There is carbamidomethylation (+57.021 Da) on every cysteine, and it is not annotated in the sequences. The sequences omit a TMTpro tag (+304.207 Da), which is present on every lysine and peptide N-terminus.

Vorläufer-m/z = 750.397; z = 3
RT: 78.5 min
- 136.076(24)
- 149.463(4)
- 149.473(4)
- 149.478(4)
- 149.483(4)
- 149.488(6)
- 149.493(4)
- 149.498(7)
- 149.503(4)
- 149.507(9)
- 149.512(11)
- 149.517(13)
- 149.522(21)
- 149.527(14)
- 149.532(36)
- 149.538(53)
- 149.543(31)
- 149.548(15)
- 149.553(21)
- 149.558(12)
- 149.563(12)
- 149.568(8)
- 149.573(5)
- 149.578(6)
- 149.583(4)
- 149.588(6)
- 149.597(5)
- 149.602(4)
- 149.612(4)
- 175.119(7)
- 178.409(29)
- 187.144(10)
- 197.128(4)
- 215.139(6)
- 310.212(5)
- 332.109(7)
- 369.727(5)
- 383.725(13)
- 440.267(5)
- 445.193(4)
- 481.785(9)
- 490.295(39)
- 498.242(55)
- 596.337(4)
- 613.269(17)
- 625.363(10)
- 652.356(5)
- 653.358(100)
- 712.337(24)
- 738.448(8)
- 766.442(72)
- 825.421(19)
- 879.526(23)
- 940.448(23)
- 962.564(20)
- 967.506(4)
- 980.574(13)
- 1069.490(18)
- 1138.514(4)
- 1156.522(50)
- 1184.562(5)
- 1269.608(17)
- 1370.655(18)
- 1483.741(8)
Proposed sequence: GQYILTLSEDIVDGHER - 0.99
Modified residues: only the fixed ones; Monoisotopic mass: 2248.1660 Da; Share of listed intensity explained: 60%; Backbone bonds with an ion: 13 of 16; Protein: Histone acetyltransferase KAT5 (KAT5, Q92993); Protein positions: 470-486
Marked peaks: y1 (175.119), y4 (498.242), y5 (613.269), y6 (712.337), y7 (825.421), y8 (940.448), y9 (1069.490), y10 (1156.522), y11 (1269.608), y12 (1370.655), y13 (1483.741), b2 (490.295), b3 (653.358), b4 (766.442), b5 (879.526), b6 (980.574), y10-H2O (1138.514), b6-H2O (962.564), a3 (625.363), a4 (738.448), int(LT-CO) (187.144), int(LT-H2O) (197.128), int(LT) (215.139), int(SED) (332.109), int(LSED) (445.193), Y immonium (136.076)

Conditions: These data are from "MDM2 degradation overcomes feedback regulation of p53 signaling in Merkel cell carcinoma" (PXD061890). Taxonomy: Homo sapiens. Peptides were generated by digestion with trypsin. Recorded with HCD fragmentation (instrument: Orbitrap Fusion Lumos).